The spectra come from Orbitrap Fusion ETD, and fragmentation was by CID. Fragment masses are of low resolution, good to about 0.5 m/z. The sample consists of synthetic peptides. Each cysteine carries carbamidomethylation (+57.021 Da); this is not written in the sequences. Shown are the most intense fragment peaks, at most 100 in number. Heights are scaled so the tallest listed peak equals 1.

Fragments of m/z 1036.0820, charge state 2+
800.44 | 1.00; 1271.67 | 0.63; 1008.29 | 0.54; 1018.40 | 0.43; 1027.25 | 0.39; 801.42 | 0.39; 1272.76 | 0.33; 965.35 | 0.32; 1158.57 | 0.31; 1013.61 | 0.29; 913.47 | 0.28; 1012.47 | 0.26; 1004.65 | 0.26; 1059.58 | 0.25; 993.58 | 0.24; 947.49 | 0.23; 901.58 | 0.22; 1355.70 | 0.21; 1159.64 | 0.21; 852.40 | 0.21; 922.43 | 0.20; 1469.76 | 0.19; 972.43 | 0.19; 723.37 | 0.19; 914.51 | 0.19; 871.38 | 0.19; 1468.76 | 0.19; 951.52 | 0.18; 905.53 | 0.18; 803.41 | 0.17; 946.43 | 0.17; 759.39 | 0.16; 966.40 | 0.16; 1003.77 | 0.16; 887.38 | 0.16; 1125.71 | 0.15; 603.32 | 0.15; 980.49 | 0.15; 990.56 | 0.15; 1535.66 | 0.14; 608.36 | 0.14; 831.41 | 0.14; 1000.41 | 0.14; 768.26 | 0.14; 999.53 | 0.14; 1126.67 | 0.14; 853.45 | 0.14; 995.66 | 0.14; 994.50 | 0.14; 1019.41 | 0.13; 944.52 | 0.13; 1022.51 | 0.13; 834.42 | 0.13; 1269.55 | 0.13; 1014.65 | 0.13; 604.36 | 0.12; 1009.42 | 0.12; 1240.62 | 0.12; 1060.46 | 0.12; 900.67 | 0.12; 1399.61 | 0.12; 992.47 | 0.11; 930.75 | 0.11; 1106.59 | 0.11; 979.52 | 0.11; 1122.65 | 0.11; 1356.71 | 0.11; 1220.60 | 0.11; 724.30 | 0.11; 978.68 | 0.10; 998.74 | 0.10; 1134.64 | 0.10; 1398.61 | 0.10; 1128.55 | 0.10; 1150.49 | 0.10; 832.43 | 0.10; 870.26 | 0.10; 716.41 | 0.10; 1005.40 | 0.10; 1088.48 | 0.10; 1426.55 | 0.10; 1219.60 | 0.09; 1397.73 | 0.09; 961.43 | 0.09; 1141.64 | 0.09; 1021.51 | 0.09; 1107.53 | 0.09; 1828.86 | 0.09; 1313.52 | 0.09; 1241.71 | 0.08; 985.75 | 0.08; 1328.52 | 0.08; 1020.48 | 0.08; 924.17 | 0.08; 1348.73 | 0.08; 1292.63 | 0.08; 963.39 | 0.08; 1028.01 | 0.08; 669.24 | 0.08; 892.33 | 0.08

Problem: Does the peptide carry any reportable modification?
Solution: Yes. What should be reported: cyclisation to pyroglutamate on the N-terminus.

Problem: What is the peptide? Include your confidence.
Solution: (-17.03)-QLQIHLDDIVIPSAAVISR (prob. 99%)

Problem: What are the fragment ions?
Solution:
- b5, 603.32
- y13-H2O(2+), 669.24
- b6, 716.41
- y8, 800.44
- y8 isotope, 801.42
- a7 or y15(2+), 803.41
- b7, 831.41
- y9, 913.47
- y9 isotope, 914.51
- y17(2+), 924.17
- b8, 946.43
- y18(2+), 980.49
- y10, 1012.47
- p-H2O(2+), 1027.25
- b9, 1059.58
- b9 isotope, 1060.46
- y11, 1125.71
- b10, 1158.57
- b10 isotope, 1159.64
- y12, 1240.62
- y12 isotope, 1241.71
- b11, 1271.67
- b11 isotope, 1272.76
- y13, 1355.70
- y13 isotope, 1356.71
- y14, 1468.76
- y14 isotope, 1469.76

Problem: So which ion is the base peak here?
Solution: The m/z 800.44 peak is y8, meaning the last 8 residues (PSAAVISR), charge 1+.

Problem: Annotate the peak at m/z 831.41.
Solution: The peak at m/z 831.41 is assigned to b7, which represents the first 7 residues (QLQIHLD), charge 1+.

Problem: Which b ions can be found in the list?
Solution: b5, b6, b7, b8, b9, b10 and b11.

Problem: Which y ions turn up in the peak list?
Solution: y8, y9, y10, y11, y12, y13, y14, y17 and y18.